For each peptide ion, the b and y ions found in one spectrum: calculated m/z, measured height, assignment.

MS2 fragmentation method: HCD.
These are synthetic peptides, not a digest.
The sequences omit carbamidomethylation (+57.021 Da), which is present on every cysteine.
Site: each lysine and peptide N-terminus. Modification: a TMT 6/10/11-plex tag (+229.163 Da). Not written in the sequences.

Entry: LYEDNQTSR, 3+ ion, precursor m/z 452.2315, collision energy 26
175.119 18 "y1"; 262.151 25 "y2"; 363.199 59 "y3"; 491.257 32 "y4"; 506.318 100 "b2"; 605.300 49 "y5";
635.360 13 "b3"; 720.327 35 "y6"; 750.387 12 "b4"; 849.370 25 "y7"; 864.430 4 "b5"

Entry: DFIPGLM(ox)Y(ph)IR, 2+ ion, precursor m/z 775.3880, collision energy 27
175.119 18 "y1"; 288.203 4 "y2"; 345.197 30 "b1"; 473.217 1 "y7^2+"; 492.266 30 "b2"; 531.233 2 "y3";
605.350 100 "b3"; 678.268 3 "y4"; 759.424 3 "b5"; 848.374 2 "y6"; 872.508 6 "b6"; 945.426 53 "y7";
1019.543 2 "b7"; 1058.510 3 "y8"; 1205.579 6 "y9"; 1375.657 4 "b9"

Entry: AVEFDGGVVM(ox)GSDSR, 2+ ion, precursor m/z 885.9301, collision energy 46
175.119 36 "y1"; 262.151 100 "y2"; 301.207 66 "b1"; 377.178 6 "y3"; 400.276 29 "b2"; 464.210 2 "y4";
521.231 7 "y5"; 529.318 33 "b3"; 676.387 6 "b4"; 791.414 18 "b5"; 848.435 10 "b6"; 905.457 22 "b7";
1004.525 3 "b8"

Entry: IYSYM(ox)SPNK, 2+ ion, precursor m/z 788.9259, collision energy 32
343.254 33 "b1"; 376.276 12 "y1"; 506.318 16 "b2"; 587.371 35 "y3"; 593.350 14 "b3"; 674.403 16 "y4";
756.413 100 "b4"; 821.439 4 "y5"; 903.448 4 "b5"; 984.502 4 "y6"; 990.480 4 "b6"; 1071.534 6 "y7";
1234.598 10 "y8"

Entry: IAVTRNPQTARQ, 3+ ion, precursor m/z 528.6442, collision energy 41
147.076 48 "y1"; 343.254 34 "b1"; 350.690 10 "y6^2+"; 385.758 77 "b5^2+"; 414.291 71 "b2"; 442.779 55 "b6^2+";
475.262 32 "y4"; 491.306 10 "b7^2+"; 513.360 66 "b3"; 555.335 48 "b8^2+"; 603.321 22 "y5"; 605.859 33 "b9^2+";
614.407 33 "b4"; 621.339 48 "y11^2+"; 641.377 43 "b10^2+"; 700.374 100 "y6"; 770.509 12 "b5"; 814.417 36 "y7"

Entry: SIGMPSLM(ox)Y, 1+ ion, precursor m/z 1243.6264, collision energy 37
317.202 38 "b1"; 329.117 6 "y2"; 430.286 24 "b2"; 442.201 1 "y3"; 487.308 100 "b3"; 618.348 63 "b4";
626.285 4 "y5"; 715.401 4 "b5"; 802.433 22 "b6"; 915.517 9 "b7"

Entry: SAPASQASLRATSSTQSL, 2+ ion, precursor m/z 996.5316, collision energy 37
132.102 5 "y1"; 317.202 85 "b1"; 388.239 100 "b2"; 556.329 18 "b4"; 599.841 12 "b10^2+"; 643.361 14 "b5";
771.420 15 "b6"; 823.439 11 "b15^2+"; 842.457 17 "b7"; 887.468 22 "b16^2+"; 929.489 14 "b8"; 930.984 8 "b17^2+";
950.490 9 "y9"; 1042.573 7 "b9"; 1063.574 5 "y10"; 1150.606 10 "y11"; 1221.643 14 "y12"; 1349.702 6 "y13";
1436.734 10 "y14"; 1507.771 5 "y15"; 1604.824 44 "y16"; 1675.861 13 "y17"

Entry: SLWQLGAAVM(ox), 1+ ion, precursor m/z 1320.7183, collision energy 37
166.053 3 "y1"; 265.122 3 "y2"; 317.202 32 "b1"; 430.286 59 "b2"; 616.366 58 "b3"; 744.424 100 "b4";
857.508 33 "b5"; 914.530 50 "b6"; 985.567 39 "b7"; 1056.604 24 "b8"; 1155.672 3 "b9"

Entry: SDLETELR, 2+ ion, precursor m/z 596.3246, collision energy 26
175.119 25 "y1"; 288.203 100 "y2"; 317.202 3 "b1"; 432.229 31 "b2"; 518.293 20 "y4"; 545.313 4 "b3";
647.336 2 "y5"; 674.356 24 "b4"; 760.420 24 "y6"; 775.404 8 "b5"; 904.446 75 "b6"; 1017.530 13 "b7"

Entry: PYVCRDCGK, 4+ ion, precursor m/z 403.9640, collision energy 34
297.168 5 "y3^2+"; 376.276 38 "y1"; 432.732 12 "y5^2+"; 433.297 38 "y2"; 490.286 37 "b2"; 512.747 72 "y6^2+";
562.281 100 "y7^2+"; 593.328 25 "y3"; 643.813 7 "y8^2+"; 708.355 30 "y4"; 864.456 3 "y5"

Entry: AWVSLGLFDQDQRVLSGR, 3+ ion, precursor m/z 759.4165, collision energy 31
175.119 11 "y1"; 301.207 17 "b1"; 319.172 6 "y3"; 408.246 100 "y7^2+"; 432.257 6 "y4"; 487.287 11 "b2";
529.789 69 "y9^2+"; 531.325 6 "y5"; 586.355 11 "b3"; 673.387 11 "b4"; 745.889 6 "y13^2+"; 786.471 6 "b5";
802.431 3 "y14^2+"; 815.485 6 "y7"; 843.493 20 "b6"; 845.947 14 "y15^2+"; 873.462 6 "b13^2+"; 895.481 14 "y16^2+";
922.996 3 "b14^2+"; 956.577 14 "b7"; 979.539 6 "b15^2+"; 988.521 20 "y17^2+"; 1051.565 6 "b17^2+"; 1058.570 3 "y9";
1103.645 6 "b8"; 1218.672 29 "b9"; 1461.758 23 "b11"

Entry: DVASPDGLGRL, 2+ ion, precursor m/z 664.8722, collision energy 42
132.102 1 "y1"; 288.203 3 "y2"; 345.197 69 "b1"; 444.266 30 "b2"; 458.309 1 "y4"; 515.330 100 "y5";
599.325 6 "b10^2+"; 602.335 43 "b4"; 630.357 2 "y6"; 727.410 7 "y7"; 814.414 30 "b6"; 871.436 26 "b7";
885.479 6 "y9"; 984.547 17 "y10"; 1041.541 2 "b9"

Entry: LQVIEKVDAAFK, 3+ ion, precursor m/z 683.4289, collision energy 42
343.254 86 "b1"; 376.276 94 "y1"; 471.313 96 "b2"; 523.344 52 "y2"; 570.381 60 "b3"; 585.387 26 "b6^2+";
594.381 28 "y3"; 618.889 15 "y7^2+"; 634.921 17 "b7^2+"; 665.418 98 "y4"; 692.434 100 "b8^2+"; 727.953 21 "b9^2+";
739.953 27 "y9^2+"; 763.471 19 "b10^2+"; 780.445 50 "y5"; 789.487 17 "y10^2+"; 812.508 35 "b5"; 837.006 11 "b11^2+";
853.516 16 "y11^2+"; 879.514 26 "y6"